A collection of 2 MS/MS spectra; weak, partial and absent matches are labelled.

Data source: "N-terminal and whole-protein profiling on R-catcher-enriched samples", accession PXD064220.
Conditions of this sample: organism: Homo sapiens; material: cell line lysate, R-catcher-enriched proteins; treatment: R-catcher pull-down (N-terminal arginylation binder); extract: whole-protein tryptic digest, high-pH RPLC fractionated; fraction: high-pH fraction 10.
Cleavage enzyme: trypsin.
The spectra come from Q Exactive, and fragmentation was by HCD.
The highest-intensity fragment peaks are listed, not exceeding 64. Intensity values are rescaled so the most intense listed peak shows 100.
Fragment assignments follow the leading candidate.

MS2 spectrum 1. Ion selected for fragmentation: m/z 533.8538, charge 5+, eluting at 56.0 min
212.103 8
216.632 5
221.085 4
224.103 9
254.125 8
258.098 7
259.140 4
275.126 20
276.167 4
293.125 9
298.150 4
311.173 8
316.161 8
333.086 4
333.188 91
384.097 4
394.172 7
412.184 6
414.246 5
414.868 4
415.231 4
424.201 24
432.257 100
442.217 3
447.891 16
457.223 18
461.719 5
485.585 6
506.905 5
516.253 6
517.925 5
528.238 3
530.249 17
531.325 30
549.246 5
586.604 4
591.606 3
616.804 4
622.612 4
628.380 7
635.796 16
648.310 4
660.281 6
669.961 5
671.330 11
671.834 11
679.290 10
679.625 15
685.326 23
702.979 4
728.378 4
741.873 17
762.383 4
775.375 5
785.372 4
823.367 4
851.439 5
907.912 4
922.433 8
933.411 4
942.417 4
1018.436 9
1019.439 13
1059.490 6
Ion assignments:
276.167 → y2+ +TR
333.188 → y3+ +G
432.257 → y4+ +V
216.632 → y4++
531.325 → y5+ +V
628.380 → y6+ +P
1019.439 → b18++
259.140 → y2-NH3+
316.161 → y3-NH3+
414.246 → y4-H2O+
415.231 → y4-NH3+
530.249 → prec-H2O^5
212.103 → int(PN)
311.173 → int(PNV)
333.086 → int(C(cam)DG)
Putative peptide: EAPRNM(ox)VHPNVIC(cam)DGC(cam)NGPVVGTR
Match confidence: 55%
Other possibilities: another sequence or form (prob. 45%)

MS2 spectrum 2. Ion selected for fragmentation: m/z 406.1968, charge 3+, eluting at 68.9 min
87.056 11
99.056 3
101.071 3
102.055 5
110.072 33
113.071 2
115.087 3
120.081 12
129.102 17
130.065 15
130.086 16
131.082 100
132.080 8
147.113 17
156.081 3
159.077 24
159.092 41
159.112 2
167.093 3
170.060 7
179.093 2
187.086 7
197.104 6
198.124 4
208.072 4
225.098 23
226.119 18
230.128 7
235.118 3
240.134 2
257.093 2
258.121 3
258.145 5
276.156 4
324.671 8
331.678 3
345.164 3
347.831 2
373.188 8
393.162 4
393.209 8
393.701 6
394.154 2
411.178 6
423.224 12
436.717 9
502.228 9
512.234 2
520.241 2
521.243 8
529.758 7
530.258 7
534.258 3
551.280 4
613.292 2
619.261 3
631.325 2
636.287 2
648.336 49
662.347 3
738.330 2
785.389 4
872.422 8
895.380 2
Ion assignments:
147.113 → y1+ +K
276.156 → y2+ +E
423.224 → y3+ +F
551.280 → y4+ +Q
648.336 → y5+ +P
324.671 → y5++
785.389 → y6+ +H
872.422 → y7+ +S
436.717 → y7++
529.758 → y8++ +W
159.077 → b2+ +AS
129.102 → y1-H2O+
130.086 → y1-NH3+
258.145 → y2-H2O+
534.258 → y4-NH3+
521.243 → y8-NH3++
131.082 → a2+
197.104 → int(SH-CO)
198.124 → int(PQ-CO)
225.098 → int(SH)
226.119 → int(PQ)
235.118 → int(HP)
373.188 → int(PQF)
411.178 → int(WSH)
502.228 → int(PQFE)
101.071 → Imm-Q
102.055 → Imm-E
110.072 → Imm-H
120.081 → Imm-F
159.092 → Imm-W
530.258 → y8++ 13C
Putative peptide: ASWSHPQFEK
Match confidence: 99%